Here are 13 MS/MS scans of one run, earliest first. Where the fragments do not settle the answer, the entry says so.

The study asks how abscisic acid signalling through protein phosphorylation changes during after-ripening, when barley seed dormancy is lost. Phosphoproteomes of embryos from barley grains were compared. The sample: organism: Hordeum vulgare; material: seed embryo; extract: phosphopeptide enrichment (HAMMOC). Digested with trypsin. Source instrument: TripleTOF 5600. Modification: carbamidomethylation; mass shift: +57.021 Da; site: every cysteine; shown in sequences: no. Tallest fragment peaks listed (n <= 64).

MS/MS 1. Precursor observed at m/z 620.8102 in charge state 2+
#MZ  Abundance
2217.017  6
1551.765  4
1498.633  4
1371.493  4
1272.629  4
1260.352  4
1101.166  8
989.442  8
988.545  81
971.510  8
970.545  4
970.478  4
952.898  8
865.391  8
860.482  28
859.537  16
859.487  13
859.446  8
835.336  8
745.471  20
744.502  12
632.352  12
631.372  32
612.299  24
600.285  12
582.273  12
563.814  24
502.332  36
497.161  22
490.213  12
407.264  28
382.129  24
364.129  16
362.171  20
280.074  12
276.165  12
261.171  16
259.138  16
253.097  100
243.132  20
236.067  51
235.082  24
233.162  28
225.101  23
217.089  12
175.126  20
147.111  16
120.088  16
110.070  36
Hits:
  DHEDIELLTR (very high)
Fragment matches:
276.165 y2 +TR
502.332 y4 +LL
631.372 y5 +E
859.487 y7 +DI
988.545 y8 +E
253.097 b2 +DH
382.129 b3 +E
497.161 b4 +D
259.138 y2-NH3
971.510 y8-NH3
235.082 b2-H2O
364.129 b3-H2O
225.101 a2
612.299 p-NH3++
243.132 int. IE
110.070 imm H

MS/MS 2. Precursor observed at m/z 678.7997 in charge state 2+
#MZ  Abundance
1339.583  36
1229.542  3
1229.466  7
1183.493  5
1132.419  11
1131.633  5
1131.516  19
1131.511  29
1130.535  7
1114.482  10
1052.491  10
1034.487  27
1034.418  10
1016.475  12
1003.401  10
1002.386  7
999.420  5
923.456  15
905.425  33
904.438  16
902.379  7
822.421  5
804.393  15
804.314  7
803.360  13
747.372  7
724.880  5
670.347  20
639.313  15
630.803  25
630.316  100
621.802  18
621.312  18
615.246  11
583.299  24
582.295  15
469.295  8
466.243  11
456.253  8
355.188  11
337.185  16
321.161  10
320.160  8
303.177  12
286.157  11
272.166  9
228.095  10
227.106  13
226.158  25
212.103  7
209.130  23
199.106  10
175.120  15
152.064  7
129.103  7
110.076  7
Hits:
  KPETGS[+79.9663]PNYQR (high)
Fragment matches:
175.120 y1 +R
303.177 y2 +Q
466.243 y3 +Y
1002.386 y8
226.158 b2 +KP
456.253 b4 +ET
904.438 y8-H3PO4
1130.535 y10-H3PO4
209.130 b2-NH3
337.185 b3-H2O
582.295 b6-H3PO4

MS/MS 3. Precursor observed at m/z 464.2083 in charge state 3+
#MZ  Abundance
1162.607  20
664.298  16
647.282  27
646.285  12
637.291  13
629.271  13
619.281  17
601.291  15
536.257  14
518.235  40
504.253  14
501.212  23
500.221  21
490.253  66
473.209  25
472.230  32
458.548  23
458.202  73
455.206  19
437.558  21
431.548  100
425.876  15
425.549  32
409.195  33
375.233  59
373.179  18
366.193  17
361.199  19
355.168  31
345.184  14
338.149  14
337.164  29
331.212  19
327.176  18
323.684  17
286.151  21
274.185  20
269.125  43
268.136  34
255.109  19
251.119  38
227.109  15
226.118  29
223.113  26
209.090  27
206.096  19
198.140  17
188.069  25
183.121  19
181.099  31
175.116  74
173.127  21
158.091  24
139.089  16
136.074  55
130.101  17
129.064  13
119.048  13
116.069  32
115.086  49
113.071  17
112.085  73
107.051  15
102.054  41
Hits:
  ERS[+79.9663]YERDTVR (high)
  ERSY[+79.9663]ERDTVR (very low)
Fragment matches for the leading candidate:
175.116 y1 +R
274.185 y2 +V
375.233 y3 +T
490.253 y4 +D
323.684 y5++ +R
286.151 b2 +ER
158.091 y1-NH3
504.253 y8-H3PO4++
268.136 b2-H2O
269.125 b2-NH3
355.168 b3-H3PO4
518.235 b4-H3PO4
647.282 b5-H3PO4
102.054 a1
431.548 p-H3PO4+++
458.202 p-H2O+++
373.179 int. RDT
112.085 imm R-NH3
136.074 imm Y

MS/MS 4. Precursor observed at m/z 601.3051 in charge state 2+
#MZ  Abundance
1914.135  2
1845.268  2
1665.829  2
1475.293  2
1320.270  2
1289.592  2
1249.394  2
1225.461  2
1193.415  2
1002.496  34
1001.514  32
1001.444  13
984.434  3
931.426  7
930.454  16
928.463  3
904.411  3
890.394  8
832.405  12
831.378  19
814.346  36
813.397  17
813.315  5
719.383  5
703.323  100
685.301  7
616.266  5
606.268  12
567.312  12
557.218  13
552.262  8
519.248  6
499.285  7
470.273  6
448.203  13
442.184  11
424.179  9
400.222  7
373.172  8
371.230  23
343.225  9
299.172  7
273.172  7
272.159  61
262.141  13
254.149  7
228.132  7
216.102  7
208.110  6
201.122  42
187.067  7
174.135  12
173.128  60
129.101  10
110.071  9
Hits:
  TVAVQPSAGEDK (very high)
Fragment matches:
262.141 y2 +DK
448.203 y4 +GE
519.248 y5 +A
606.268 y6 +S
703.323 y7 +P
831.378 y8 +Q
930.454 y9 +V
201.122 b2 +TV
272.159 b3 +A
371.230 b4 +V
499.285 b5 +Q
129.101 y1-H2O
373.172 y3-H2O
814.346 y8-NH3
254.149 b3-H2O
173.128 a2
228.132 int. VQ
299.172 int. AVQ
557.218 int. PSAGED

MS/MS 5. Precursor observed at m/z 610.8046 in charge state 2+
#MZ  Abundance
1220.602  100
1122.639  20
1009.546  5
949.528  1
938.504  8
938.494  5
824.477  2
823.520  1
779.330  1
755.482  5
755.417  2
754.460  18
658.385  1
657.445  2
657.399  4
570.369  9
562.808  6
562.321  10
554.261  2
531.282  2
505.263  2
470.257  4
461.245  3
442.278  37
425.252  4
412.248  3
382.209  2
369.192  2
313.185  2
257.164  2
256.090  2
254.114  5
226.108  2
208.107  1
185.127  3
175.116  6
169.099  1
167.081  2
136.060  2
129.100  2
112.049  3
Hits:
  IADS[+79.9663]PSKPAVR (very high)
Fragment matches:
175.116 y1 +R
442.278 y4 +PAV
570.369 y5 +K
657.399 y6 +S
754.460 y7 +P
554.261 y10++ +ADS[+79.9663]
185.127 b2 +IA
779.330 b7
257.164 y2-NH3
425.252 y4-NH3
412.248 y8-H3PO4++
938.504 y9-H3PO4
1009.546 y10-H3PO4
1220.602 p
313.185 int. PSK

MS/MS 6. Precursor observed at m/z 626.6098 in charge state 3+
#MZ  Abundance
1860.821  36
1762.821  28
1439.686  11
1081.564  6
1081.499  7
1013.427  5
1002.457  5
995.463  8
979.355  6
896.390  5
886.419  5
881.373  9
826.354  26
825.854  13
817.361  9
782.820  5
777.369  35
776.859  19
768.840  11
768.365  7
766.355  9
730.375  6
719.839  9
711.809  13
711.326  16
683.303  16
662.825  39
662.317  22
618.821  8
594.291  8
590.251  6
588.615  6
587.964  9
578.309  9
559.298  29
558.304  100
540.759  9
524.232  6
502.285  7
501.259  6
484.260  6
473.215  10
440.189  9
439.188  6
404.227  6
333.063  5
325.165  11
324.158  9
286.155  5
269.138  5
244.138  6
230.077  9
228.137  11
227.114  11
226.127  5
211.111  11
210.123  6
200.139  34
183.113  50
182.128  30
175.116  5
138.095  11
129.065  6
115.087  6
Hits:
  QVNDSRPPSS[+79.9663]GDGPTQR (low)
  QVNDSRPPS[+79.9663]SGDGPTQR (very low)
  QVNDS[+79.9663]RPPSSGDGPTQR (very low)
Fragment matches for the leading candidate:
175.116 y1 +R
404.227 y3 +TQ
558.304 y5 +GP
711.326 y13++
768.840 y14++ +D
825.854 y15++ +N
228.137 b2 +QV
286.155 y2-NH3
484.260 y4-NH3
886.419 y9-H3PO4
540.759 y11-H3PO4++
618.821 y12-H3PO4++
662.317 y13-H3PO4++
719.839 y14-H3PO4++
776.859 y15-H3PO4++
210.123 b2-H2O
211.111 b2-NH3
439.188 b4-H2O
440.189 b4-NH3
683.303 b6-NH3
200.139 a2
230.077 int. GDG
473.215 int. NDSR

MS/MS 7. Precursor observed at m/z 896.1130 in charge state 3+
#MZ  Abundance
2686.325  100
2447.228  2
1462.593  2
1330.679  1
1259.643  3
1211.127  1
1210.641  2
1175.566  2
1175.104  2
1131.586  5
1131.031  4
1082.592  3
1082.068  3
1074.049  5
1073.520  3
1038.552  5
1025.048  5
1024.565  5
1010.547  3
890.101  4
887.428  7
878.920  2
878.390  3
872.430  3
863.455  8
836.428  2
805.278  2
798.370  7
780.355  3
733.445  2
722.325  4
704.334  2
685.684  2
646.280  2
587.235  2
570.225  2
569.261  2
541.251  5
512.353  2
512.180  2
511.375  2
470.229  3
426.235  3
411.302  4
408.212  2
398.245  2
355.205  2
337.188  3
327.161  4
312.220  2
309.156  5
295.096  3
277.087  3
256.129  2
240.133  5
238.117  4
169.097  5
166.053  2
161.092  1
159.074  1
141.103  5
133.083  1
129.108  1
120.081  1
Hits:
  APASVDPILENAFRS[+79.9663]PAHGESTLVK (high)
Fragment matches:
1038.552 y10
1073.520 y19++
1131.031 y20++ +D
2447.228 y22 +SV
1259.643 y23++ +A
872.430 y24+++ +P
169.097 b2 +AP
240.133 b3 +A
327.161 b4 +S
426.235 b5 +V
541.251 b6 +D
1024.565 y19-H3PO4++
1082.068 y20-H3PO4++
1131.586 y21-H3PO4++
1175.104 y22-H3PO4++
1210.641 y23-H3PO4++
309.156 b4-H2O
141.103 a2
863.455 p-H3PO4+++
890.101 p-H2O+++
2686.325 p
238.117 int. PAS-H2O
256.129 int. PAS
120.081 imm F

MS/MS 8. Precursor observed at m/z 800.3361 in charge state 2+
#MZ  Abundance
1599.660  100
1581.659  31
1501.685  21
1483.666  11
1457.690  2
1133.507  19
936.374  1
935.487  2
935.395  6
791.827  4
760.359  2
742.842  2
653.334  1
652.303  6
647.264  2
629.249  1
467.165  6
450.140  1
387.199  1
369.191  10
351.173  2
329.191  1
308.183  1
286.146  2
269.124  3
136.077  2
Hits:
  ERT[+79.9663]PTPGEYCGPR (high)
  ERTPT[+79.9663]PGEYCGPR (very low)
Fragment matches for the leading candidate:
329.191 y3 +GPR
935.395 y8
1133.507 y10 +PT
286.146 b2 +ER
467.165 b3 +T[+79.9663]
269.124 b2-NH3
369.191 b3-H3PO4
450.140 b3-NH3
647.264 b5-H2O
791.827 p-NH3++
1599.660 p
136.077 imm Y

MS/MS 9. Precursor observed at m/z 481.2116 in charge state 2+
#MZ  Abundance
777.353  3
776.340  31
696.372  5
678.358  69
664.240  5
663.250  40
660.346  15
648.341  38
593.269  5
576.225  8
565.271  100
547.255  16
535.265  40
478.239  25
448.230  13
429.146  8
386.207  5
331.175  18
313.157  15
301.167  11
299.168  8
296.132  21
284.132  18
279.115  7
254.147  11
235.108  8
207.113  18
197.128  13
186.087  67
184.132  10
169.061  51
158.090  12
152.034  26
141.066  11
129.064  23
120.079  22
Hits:
  GQLSFSS[+79.9663]R (low)
  GQLSFS[+79.9663]SR (low)
Fragment matches for the leading candidate:
429.146 y3 +SS[+79.9663]R
576.225 y4 +F
663.250 y5 +S
776.340 y6 +L
186.087 b2 +GQ
299.168 b3 +L
386.207 b4 +S
331.175 y3-H3PO4
478.239 y4-H3PO4
565.271 y5-H3PO4
678.358 y6-H3PO4
169.061 b2-NH3
158.090 a2
207.113 int. SF-CO
235.108 int. SF
120.079 imm F

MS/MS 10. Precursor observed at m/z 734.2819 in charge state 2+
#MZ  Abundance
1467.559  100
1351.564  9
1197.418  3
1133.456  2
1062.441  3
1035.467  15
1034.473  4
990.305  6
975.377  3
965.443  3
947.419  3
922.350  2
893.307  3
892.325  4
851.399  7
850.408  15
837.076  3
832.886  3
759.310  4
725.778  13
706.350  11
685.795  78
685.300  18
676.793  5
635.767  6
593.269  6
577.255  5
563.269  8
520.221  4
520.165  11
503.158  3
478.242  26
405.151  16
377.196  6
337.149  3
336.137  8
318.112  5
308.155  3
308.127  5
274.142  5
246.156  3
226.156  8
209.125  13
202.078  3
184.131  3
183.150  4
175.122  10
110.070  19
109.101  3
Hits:
  [-17.0265]-QSHS[+79.9663]DGSLDTMAR (very high)
Fragment matches:
175.122 y1 +R
246.156 y2 +A
377.196 y3 +M
478.242 y4 +T
593.269 y5 +D
706.350 y6 +L
850.408 y8 +GS
965.443 y9 +D
336.137 b3 +[-17.0265]-QSH
990.305 b9
947.419 y9-H2O
1034.473 y10-H3PO4
405.151 b4-H3PO4
685.300 p-H3PO4++
725.778 p-NH3++
1467.559 p
110.070 imm H

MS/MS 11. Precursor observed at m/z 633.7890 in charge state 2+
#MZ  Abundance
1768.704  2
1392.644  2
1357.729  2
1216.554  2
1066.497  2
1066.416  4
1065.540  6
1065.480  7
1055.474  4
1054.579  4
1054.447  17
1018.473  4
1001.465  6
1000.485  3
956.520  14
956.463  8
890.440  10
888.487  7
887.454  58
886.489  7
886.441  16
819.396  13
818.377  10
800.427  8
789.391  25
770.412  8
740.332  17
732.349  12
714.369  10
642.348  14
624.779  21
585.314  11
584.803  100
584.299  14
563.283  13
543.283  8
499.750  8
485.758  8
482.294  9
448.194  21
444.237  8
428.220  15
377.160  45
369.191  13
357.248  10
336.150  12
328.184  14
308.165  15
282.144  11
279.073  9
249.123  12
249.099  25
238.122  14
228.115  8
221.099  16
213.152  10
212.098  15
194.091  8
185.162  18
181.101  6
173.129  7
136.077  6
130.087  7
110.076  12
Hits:
  [-17.0265]-QHAGAGPRSCSR (high)
Fragment matches:
819.396 y7
890.440 y8 +A
1018.473 y10 +AG
249.099 b2 +[-17.0265]-QH
377.160 b4 +AG
448.194 b5 +A
1000.485 y10-H2O
1001.465 y10-NH3
624.779 p-H2O++

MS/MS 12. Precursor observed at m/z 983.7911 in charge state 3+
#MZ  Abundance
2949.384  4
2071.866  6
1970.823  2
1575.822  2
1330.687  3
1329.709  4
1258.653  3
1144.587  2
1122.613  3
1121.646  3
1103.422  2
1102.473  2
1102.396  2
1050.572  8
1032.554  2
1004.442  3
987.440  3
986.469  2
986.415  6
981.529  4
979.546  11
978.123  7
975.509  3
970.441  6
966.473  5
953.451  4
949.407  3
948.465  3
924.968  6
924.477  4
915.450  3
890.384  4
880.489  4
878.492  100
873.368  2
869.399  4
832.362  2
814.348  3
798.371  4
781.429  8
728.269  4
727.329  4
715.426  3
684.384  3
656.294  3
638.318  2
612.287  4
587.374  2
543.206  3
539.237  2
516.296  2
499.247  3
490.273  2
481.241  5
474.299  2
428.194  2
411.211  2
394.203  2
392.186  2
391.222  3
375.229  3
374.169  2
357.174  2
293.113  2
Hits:
  S[+79.9663]SSLAAMCTLPGASDDLAAATPPPAPLMR (low)
  SSS[+79.9663]LAAMCTLPGASDDLAAATPPPAPLMR (very low)
  SS[+79.9663]SLAAMCTLPGASDDLAAATPPPAPLMR (very low)
Fragment matches for the leading candidate:
516.296 y4
684.384 y6 +PA
781.429 y7 +P
391.222 y7++
878.492 y8 +P
979.546 y9 +T
490.273 y9++
1050.572 y10 +A
924.477 y19++
728.269 b7
1970.823 b20
2071.866 b21 +T
1032.554 y10-H2O
357.174 b4-H3PO4
499.247 b6-H3PO4
1004.442 b10-H3PO4
978.123 p-NH3+++
543.206 int. PGASDD

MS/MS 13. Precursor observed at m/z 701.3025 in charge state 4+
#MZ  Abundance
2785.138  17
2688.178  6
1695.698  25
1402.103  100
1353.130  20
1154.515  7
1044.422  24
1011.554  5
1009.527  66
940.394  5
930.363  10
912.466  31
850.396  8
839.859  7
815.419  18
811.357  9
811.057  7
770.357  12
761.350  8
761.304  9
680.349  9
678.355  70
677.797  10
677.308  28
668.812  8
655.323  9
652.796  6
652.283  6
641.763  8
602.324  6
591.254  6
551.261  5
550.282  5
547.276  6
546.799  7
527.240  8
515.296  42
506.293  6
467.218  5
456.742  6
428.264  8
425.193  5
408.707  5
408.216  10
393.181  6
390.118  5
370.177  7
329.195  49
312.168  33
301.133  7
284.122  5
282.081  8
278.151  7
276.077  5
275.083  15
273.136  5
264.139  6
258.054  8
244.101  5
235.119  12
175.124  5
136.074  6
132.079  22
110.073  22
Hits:
  NCDQSRPADHTAMQT[+79.9663]PPHYSVPGR (high)
Fragment matches:
329.195 y3 +PGR
428.264 y4 +V
515.296 y5 +S
678.355 y6 +Y
815.419 y7 +H
408.216 y7++
912.466 y8 +P
456.742 y8++
1009.527 y9 +P
811.357 y14++
2688.178 y23
275.083 b2 +NC
761.304 b6
1044.422 b9 +PAD
591.254 b10++ +H
641.763 b11++ +T
312.168 y3-NH3
258.054 b2-NH3
1695.698 b15-H3PO4
235.119 int. PH
273.136 int. HY-CO
301.133 int. HY
110.073 imm H
136.074 imm Y